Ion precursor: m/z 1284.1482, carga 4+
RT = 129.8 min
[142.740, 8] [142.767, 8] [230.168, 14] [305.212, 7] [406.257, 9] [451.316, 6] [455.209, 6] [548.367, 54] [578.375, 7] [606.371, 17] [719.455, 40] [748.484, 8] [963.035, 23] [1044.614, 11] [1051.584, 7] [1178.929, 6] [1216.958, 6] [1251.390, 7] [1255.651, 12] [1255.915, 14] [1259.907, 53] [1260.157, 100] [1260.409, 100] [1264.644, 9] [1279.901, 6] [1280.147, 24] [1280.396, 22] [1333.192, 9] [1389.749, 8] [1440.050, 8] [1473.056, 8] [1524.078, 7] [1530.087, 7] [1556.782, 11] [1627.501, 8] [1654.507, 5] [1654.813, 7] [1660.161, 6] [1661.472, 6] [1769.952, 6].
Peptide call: [TMTpro]-TSLLPIDETNPDLEEK[TMTpro]MESSFGS[Phospho]PSK[TMTpro]QESSESLPK[TMTpro] (low); or [TMTpro]-TSLLPIDET[Phospho]NPDLEEK[TMTpro]MESSFGSPSK[TMTpro]QESSESLPK[TMTpro] (very low); or [TMTpro]-TSLLPIDETNPDLEEK[TMTpro]MES[Phospho]SFGSPSK[TMTpro]QESSESLPK[TMTpro] (very low); or [TMTpro]-TSLLPIDETNPDLEEK[TMTpro]MESS[Phospho]FGSPSK[TMTpro]QESSESLPK[TMTpro] (very low)
Protein: Activating transcription factor 7-interacting protein 1 (ATF7IP, Q6VMQ6)
Protein's organism: Homo sapiens
Peak identities, taking the likeliest candidate: 305.212 cleaved tag | 406.257 b1 | 451.316 y1 | 455.209 int PIDE | 548.367 y2 | 578.375 a3 | 606.371 b3 | 719.455 b4 | 748.484 y4 | 963.035 y12++ | 1044.614 b7 | 1051.584 y7 | 1279.901 prec-NH3++++ | 1280.147 prec-NH3++++ isotope | 1280.396 prec-NH3++++ 2nd isotope

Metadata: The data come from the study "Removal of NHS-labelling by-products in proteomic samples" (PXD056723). The study covers Homo sapiens and Bos taurus. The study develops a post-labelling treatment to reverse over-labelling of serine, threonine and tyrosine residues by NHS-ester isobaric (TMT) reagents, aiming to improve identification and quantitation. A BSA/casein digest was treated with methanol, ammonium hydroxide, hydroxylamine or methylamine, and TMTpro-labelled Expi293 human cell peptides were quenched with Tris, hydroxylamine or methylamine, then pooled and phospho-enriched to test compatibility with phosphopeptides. Experimental condition: strain: Expi293; material: cell line tryptic peptides; treatment: pooled quench conditions; extract: phosphopeptide enriched (Zr IMAC); pooled channels: Tris, hydroxylamine, methylamine quench. The sample was digested using trypsin. Run on Orbitrap Ascend, fragmented with HCD.